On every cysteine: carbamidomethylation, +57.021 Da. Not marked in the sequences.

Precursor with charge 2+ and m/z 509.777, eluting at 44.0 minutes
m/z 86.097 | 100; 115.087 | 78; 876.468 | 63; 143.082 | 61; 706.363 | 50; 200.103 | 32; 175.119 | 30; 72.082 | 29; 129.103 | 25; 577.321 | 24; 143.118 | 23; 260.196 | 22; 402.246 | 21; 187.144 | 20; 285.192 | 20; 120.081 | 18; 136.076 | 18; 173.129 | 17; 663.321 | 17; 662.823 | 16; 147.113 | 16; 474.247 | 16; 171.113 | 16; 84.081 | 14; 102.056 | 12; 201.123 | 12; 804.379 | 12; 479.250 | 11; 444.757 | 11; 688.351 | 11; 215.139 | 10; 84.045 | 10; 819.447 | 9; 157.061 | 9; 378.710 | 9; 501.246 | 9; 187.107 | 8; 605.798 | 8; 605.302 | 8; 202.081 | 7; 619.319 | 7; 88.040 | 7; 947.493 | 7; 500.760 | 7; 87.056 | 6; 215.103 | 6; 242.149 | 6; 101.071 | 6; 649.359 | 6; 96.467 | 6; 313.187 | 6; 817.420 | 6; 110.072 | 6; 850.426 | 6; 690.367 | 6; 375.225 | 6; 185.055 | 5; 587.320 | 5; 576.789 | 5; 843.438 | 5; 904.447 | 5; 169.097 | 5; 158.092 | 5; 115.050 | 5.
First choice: AAGLETTDLK
Assignment confidence: confident
Share of listed intensity explained: 59%
Order not fixed by the main ion series: none
Peak labels: Imm-E-18 (84.045), Imm-K-17 (84.081), Imm-L/I (86.097), Imm-D (88.040), Imm-E (102.056), a2 (115.087), y1-18 (129.103), b2 (143.082), internal GL-28 (143.118), y1 (147.113), internal GL (171.113), b3 (200.103), internal AGL (242.149), y2 (260.196), a4 (285.192), b4 (313.187), y3 (375.225), y5 (577.321), y6-18 (688.351), y6 (706.363), y7 (819.447), y8 (876.468)

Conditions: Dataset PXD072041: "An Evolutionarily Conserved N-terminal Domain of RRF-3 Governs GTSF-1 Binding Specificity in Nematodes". Organisms in this study: Caenorhabditis briggsae and Pristionchus pacificus. The sample: material: whole animals (gravid adults); genotype: wild type; treatment: IgG control (rabbit IgG); time: adult; extract: immunoprecipitation. The proteins were cleaved with trypsin. Instrument used: Q Exactive Plus. Fragmentation used: HCD.